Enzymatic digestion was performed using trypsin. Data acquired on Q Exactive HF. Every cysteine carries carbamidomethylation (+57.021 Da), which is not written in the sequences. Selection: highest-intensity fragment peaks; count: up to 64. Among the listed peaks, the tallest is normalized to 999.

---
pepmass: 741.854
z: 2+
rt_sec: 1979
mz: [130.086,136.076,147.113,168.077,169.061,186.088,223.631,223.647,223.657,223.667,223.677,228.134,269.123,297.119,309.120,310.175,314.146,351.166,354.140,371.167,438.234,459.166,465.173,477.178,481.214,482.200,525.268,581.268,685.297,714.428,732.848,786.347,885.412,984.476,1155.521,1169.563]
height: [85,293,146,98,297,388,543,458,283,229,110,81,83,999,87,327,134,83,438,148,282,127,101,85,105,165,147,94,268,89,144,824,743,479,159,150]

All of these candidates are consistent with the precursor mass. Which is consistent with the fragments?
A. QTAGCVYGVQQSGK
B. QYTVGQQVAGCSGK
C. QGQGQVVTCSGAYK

It is C, QGQGQVVTCSGAYK. Matched fragment ions of the b and y series: 1 for A, 1 for B and 12 for C.

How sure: very high
Assigned peaks: 147.11 -> y1, 310.18 -> y2, 438.23 -> y4, 525.27 -> y5, 685.30 -> y6, 786.35 -> y7, 885.41 -> y8, 984.48 -> y9, 1169.56 -> y11, 186.09 -> b2, 314.15 -> b3, 371.17 -> b4, 130.09 -> y1-NH3, 168.08 -> b2-H2O, 169.06 -> b2-NH3, 297.12 -> b3-NH3, 354.14 -> b4-NH3, 481.21 -> b5-H2O, 482.20 -> b5-NH3, 581.27 -> b6-NH3, 1155.52 -> b12-H2O, 732.85 -> prec-H2O^2+, 228.13 -> internal QV, 136.08 -> Imm-Y